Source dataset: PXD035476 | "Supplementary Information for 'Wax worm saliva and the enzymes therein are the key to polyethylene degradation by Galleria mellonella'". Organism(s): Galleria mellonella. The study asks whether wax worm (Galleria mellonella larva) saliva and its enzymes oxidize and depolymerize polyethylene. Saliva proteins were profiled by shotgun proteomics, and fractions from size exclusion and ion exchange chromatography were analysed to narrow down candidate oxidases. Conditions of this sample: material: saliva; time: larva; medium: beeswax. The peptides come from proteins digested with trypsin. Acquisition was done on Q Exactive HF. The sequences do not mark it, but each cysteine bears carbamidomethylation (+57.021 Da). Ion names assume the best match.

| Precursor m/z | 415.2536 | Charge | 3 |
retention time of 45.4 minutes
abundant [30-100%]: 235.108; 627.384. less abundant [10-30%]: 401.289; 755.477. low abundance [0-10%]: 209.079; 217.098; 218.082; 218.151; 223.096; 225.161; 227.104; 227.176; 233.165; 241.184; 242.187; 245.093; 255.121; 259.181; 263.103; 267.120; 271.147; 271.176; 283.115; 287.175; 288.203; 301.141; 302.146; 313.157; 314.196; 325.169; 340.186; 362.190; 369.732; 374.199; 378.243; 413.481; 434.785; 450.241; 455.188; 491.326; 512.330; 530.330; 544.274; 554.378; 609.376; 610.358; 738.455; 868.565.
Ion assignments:
y2: 288.203
y3: 401.289
y4: 530.330
y5: 627.384
y5++: 314.196
y6: 755.477
y6++: 378.243
y7: 868.565
y7++: 434.785
y8++: 491.326
b2: 263.103
y2-NH3: 271.176
y5-H2O: 609.376
y5-NH3: 610.358
y6-NH3: 738.455
y6-NH3++: 369.732
b2-H2O: 245.093
a2: 235.108
int PE: 227.104
int LL: 227.176
int LK: 242.187
int PEI: 340.186
Proposed sequence: DFLLKPEILR, confident
Modifications: none | Formula: C59H98N14O15 | Calculated mass: 1242.7336 Da | Mass error: +4.3 ppm | Explained intensity: 85% | Backbone bonds with an ion: 7 of 9 | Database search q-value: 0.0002 | Organism: Galleria mellonella | Observed mass: 1242.739 Da